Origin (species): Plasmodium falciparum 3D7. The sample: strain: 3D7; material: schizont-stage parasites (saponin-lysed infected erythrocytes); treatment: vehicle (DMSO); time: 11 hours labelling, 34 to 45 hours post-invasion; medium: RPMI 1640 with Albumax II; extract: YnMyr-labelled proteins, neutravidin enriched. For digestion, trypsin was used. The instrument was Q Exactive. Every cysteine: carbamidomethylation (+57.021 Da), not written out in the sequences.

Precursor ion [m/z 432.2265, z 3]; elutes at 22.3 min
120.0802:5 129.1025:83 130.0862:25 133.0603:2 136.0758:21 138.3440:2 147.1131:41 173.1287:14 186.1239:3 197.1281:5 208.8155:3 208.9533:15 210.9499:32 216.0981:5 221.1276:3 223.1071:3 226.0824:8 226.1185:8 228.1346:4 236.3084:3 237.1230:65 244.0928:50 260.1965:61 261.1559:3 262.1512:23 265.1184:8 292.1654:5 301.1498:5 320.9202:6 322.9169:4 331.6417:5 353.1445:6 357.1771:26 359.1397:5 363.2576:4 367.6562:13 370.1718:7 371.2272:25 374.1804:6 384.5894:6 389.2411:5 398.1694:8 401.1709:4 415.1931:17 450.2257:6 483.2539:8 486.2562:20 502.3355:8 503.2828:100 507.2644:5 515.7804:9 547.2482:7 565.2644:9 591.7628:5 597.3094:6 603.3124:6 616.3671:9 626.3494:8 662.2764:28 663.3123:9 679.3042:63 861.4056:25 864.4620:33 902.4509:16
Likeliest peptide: TYKGDNINEIK
Probability: 99%
PTMs: none
Error: +0.9 ppm
Intensity explained: 71%
Backbone bonds with an ion: 9 of 10
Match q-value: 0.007
Observed mass: 1293.658 Da
Cleavage: one end was not made by the enzyme
Residues whose order the peaks leave open: G4-D5
Marked peaks:
147.11  y1
260.20  y2
389.24  y3
503.28  y4
616.37  y5
902.45  y8
515.78  y9++
597.31  y10++
265.12  b2
565.26  b5
679.30  b6
129.10  y1-H2O
130.09  y1-NH3
371.23  y3-H2O
486.26  y4-NH3
507.26  y9-NH3++
547.25  b5-H2O
662.28  b6-NH3
331.64  b6-NH3++
237.12  a2
186.12  int KG
216.10  int NE-CO
226.08  int NE-H2O
228.13  int NI
244.09  int NE
292.17  int YK
301.15  int KGD
357.18  int INE
415.19  int KGDN
136.08  Y immonium